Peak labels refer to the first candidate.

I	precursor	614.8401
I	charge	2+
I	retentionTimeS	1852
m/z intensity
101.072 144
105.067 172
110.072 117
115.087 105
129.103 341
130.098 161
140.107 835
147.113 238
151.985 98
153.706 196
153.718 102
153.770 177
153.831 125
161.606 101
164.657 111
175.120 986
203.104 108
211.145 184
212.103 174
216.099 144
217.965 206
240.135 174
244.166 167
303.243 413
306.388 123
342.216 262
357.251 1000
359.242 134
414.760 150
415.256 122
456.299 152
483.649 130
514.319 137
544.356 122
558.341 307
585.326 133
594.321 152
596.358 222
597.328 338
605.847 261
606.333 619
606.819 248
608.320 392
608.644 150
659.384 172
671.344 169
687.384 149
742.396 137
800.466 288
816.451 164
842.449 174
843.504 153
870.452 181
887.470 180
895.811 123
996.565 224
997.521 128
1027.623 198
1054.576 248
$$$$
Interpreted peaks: y1 +R 175.120, y2 +K(prop) 359.242, y4 +AQ 558.341, y5 +E 687.384, y6 +L 800.466, b2 +SQ 216.099, b6 671.344, b7 +A 742.396, b8 +Q 870.452, b9 +K(prop) 1054.576, y2-NH3 342.216, y8-NH3 996.565, a8 842.449, precursor-H2O++ 605.847, precursor-NH3++ 606.333, immonium Q 101.072
Putative IDs:
1. SQGRLEAQK(prop)R - probable
Chemical formula: C50H89N19O17
Matched intensity: 33%
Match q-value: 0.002
Protein's organism: Homo sapiens
Observed mass: 1227.666 Da
Stretches of unproven order: S1-Q2, G3-R4

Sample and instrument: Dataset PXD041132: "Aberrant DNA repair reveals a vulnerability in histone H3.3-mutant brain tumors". The sample comes from Homo sapiens. Sample details: strain: U2OS; material: cells (histone gel bands from total extract). The digestion used trypsin. The fragmentation method was HCD, and the measurements were made on Q Exactive HF.